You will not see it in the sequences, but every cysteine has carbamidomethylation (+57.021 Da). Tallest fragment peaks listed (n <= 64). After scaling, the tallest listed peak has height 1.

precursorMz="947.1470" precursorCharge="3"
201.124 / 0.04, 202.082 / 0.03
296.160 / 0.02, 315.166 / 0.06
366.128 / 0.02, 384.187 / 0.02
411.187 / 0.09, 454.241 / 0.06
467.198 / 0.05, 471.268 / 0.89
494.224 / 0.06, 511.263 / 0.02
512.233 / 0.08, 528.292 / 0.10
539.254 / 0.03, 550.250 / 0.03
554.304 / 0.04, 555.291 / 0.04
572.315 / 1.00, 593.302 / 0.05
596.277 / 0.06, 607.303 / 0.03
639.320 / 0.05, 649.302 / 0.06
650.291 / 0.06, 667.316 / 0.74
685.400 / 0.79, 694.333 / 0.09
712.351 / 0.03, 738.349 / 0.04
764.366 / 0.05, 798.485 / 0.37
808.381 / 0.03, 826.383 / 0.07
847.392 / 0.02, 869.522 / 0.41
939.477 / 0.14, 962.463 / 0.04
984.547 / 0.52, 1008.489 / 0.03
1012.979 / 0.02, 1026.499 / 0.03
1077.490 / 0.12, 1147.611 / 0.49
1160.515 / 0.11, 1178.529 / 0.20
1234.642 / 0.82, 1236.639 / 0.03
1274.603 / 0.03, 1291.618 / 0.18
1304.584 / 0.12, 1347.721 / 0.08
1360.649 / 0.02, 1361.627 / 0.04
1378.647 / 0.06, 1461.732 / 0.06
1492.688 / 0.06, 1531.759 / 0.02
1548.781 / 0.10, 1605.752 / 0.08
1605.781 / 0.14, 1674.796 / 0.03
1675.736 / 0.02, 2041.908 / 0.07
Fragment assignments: 572.32 y5, 471.27 y4, 1234.64 y11, 685.40 y6, 667.32 b7, 984.55 y9, 1147.61 y10, 869.52 y8, 798.49 y7, 1178.53 b12, 1291.62 b13, 939.48 y17^2, 1605.78 b16, 1077.49 b11, 1160.52 b12-18, 1548.78 y14, 411.19 PPTD internal, 512.23 PPTDT internal, 1347.72 y12, 2041.91 b20, 1492.69 b15, 454.24 y4-17, 649.30 b7-18, 596.28 b6, 1378.65 b14, 650.29 b7-17, 315.17 LSN internal, 764.37 b8, 639.32 a7, 555.29 y5-17, 1361.63 b14-17, 554.30 y5-18, 738.35 b15-17^2, 201.12 b2, 962.46 b10, 202.08 SN internal, 539.25 b5, 1674.80 b17-18, 1274.60 b13-17, 1360.65 b14-18, 296.16 PPT internal, 511.26 a5, 366.13 SYD internal, 1012.98 b20-17^2, 1531.76 y14-17, 384.19 b4-18
Interpretation: SLSNHGAPPTDTLSNLSYDALITPAQR
Conf.: near certain, 99%
Monoisotopic mass: 2838.4148 Da; Share of listed intensity explained: 90%; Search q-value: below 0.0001; Protein match: L-lactate dehydrogenase (cytochrome) (SMACR_00944, A0A8S8ZPE8); Protein positions: 466-492; Species: Sordaria macrospora; Residues the ladder does not order: S1-L2, S3-H5, P9-T10, P24-R27

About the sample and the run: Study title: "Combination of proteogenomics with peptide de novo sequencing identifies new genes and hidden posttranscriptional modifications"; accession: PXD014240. organism=Sordaria macrospora. Experimental condition: strain: R19027 (wild type); genotype: wild type; genome: PRJNA391581; material: mycelium; time: 7 days; medium: BMM liquid medium; method: trypsin digestion, pH 8. Cleavage enzyme: trypsin.